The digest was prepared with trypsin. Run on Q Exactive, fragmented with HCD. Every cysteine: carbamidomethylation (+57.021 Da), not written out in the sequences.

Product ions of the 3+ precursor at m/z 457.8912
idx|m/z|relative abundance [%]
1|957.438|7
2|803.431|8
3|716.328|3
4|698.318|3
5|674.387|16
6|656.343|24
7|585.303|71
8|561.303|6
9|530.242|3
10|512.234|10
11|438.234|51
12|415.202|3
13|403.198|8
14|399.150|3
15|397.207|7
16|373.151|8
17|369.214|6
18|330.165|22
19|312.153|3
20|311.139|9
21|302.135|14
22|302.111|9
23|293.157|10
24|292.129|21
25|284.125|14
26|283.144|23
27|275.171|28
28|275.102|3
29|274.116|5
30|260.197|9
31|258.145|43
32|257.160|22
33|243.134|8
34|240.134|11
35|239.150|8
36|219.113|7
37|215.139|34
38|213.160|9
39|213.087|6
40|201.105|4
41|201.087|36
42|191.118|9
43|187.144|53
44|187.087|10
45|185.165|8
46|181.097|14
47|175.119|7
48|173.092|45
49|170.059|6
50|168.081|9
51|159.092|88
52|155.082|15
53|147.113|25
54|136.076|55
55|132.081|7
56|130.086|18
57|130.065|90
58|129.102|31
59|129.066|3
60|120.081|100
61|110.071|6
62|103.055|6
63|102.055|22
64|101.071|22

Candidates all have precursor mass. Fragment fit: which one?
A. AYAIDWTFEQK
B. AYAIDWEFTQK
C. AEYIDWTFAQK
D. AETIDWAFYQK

Chosen: D (AETIDWAFYQK).

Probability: 0.99
Labelled peaks:
101.07 → Imm-Q
102.06 → Imm-E
120.08 → Imm-F
129.10 → y1-H2O+
130.09 → y1-NH3+
136.08 → Imm-Y
147.11 → y1+
159.09 → Imm-W
173.09 → a2+
187.14 → int TI-CO
191.12 → int AF-CO
201.09 → b2+
215.14 → int TI
219.11 → int AF
257.16 → y2-H2O+
258.15 → y2-NH3+
275.17 → y2+
283.14 → int FY-CO
284.13 → b3-H2O+
292.13 → int YQ
293.16 → y4++
302.14 → b3+
311.14 → int FY
312.15 → int TID-H2O
330.17 → int TID
373.15 → int DWA
397.21 → b4-H2O+
438.23 → y3+
512.23 → b5-H2O+
530.24 → b5+
585.30 → y4+
656.34 → y5+
698.32 → b6-H2O+
716.33 → b6+
957.44 → y7+